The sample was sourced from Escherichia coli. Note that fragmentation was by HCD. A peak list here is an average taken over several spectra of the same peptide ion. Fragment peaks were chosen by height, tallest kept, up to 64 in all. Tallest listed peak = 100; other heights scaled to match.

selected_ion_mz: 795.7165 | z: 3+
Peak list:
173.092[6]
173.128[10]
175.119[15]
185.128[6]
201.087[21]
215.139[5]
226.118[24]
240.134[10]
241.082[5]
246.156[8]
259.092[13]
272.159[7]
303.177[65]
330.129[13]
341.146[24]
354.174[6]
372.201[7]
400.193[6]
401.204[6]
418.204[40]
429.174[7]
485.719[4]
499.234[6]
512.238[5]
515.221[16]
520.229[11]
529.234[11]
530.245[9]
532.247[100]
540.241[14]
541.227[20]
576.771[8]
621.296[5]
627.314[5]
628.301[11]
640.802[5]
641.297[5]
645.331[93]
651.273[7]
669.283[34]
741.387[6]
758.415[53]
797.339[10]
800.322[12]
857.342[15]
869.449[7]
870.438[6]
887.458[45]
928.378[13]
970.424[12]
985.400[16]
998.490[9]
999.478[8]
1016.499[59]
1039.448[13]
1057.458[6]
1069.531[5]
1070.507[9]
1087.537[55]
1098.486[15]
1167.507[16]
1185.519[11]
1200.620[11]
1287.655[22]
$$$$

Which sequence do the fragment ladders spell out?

The precursor at m/z 795.7165 with charge 3+ has a neutral mass of 2384.128 Da.

Take water plus a proton (19.018) as the start and read the y series from the C-terminus:
y1 175.119: +156.101 = R
y2 246.156: +71.037 = A
y3 303.177: +57.021 = G
y4 418.204: +115.027 = tentatively D
y5 532.247: +114.043 = N
y6 645.331: +113.084 = L/I
y7 758.415: +113.084 = L/I
y8 887.458: +129.043 = E
y9 1016.499: +129.041 = E
y10 1087.537: +71.038 = A
y11 1200.620: +113.083 = L/I
y12 1287.655: +87.035 = S
MH+ exceeds the last y ion by 1097.48, corresponding to an open gap

b series from the N-terminal end, starting value H+ (1.007):
b ion 226.118: +225.111 = a gap (could be P + Q, in either order)
b ion 354.174: +128.056 = Q
b ion 540.241: +186.067 = a gap (could be W, or A + D, or E + G, in either order)
b ion 669.283: +129.042 = E
b ion 797.339: +128.056 = Q
b ion 928.378: +131.039 = M
b ion 985.400: +57.022 = G
b ion 1098.486: +113.086 = L/I
b ion 1185.519: +87.033 = S

What the steps support is <225.111>Q<186.067>EQMGLSLAEELLN<115.027>GAR; they leave the rest open. Leu and Ile weigh the same, so both are written L.

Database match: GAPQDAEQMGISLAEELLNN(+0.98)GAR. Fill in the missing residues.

225.111 Da is GAP, whose residues add up to 225.111.
186.067 Da is DA, whose residues add up to 186.064.
115.027 Da is N(+0.98), whose residues add up to 115.027.
Whole peptide: calculated 2384.128 Da, measured 2384.128.

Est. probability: 0.99
Fragment matches:
175.119: y1
246.156: y2
303.177: y3
418.204: y4
532.247: y5
645.331: y6
758.415: y7
887.458: y8
1016.499: y9
1087.537: y10
1200.620: y11
1287.655: y12
226.118: b3
354.174: b4
540.241: b6
669.283: b7
797.339: b8
928.378: b9
985.400: b10
1098.486: b11
1185.519: b12
400.193: y4-H2O
515.221: y5-NH3
628.301: y6-NH3
741.387: y7-NH3
869.449: y8-H2O
870.438: y8-NH3
998.490: y9-H2O
999.478: y9-NH3
1069.531: y10-H2O
1070.507: y10-NH3
651.273: b7-H2O
1167.507: b12-H2O
512.238: a6
641.297: a7
173.092: AE-CO internal
185.128: LA internal
201.087: AE internal
241.082: EE-H2O internal
259.092: EE internal
272.159: SLA internal
330.129: AEE internal
341.146: PQD internal
401.204: SLAE internal
541.227: PQDAE internal